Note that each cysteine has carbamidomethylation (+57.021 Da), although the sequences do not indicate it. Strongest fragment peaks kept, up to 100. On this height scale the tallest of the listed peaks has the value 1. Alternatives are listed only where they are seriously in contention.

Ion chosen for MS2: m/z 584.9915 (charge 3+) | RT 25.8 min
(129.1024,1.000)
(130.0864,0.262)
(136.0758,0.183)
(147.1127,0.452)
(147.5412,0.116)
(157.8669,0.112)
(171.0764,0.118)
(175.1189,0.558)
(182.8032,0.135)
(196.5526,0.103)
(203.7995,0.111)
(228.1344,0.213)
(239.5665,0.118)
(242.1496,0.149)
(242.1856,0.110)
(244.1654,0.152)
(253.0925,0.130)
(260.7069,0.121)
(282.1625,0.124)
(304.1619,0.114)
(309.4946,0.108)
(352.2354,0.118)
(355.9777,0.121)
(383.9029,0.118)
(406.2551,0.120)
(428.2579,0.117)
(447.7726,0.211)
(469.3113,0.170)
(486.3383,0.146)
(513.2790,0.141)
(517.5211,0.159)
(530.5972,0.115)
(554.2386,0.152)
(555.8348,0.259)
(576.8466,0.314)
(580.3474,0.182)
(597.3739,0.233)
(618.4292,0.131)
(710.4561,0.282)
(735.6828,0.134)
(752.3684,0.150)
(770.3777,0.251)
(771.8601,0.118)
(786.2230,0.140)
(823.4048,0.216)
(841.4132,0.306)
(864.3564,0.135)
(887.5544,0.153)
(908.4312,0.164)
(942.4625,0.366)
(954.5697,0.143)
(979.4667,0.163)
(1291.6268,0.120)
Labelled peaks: 147.1127 -> y1, 513.2790 -> y4, 770.3777 -> y6, 841.4132 -> y7, 942.4625 -> y8, 242.1856 -> b2, 469.3113 -> b4, 597.3739 -> b5, 710.4561 -> b6, 406.2551 -> b7(2+), 129.1024 -> y1-H2O, 130.0864 -> y1-NH3, 752.3684 -> y6-H2O, 823.4048 -> y7-H2O, 352.2354 -> b3-H2O, 580.3474 -> b5-NH3, 447.7726 -> b8-H2O(2+)
Best hit: KLQVQLTTAEQQHTK
P(correct): 0.99
Mass error: -0.2 ppm
Intensity explained: 45%
Bond coverage: 9 of 14
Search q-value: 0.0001
Observed mass: 1751.953 Da
Order not shown by the fragments: K1-L2, Q3-V4, E10-Q11, Q12-T14

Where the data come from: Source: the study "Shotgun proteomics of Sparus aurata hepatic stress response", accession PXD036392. Species: Sparus aurata. Sample details: material: liver; trial: overcrowding; time: 54 days. Proteolysis: trypsin. For these measurements the instrument was Q Exactive.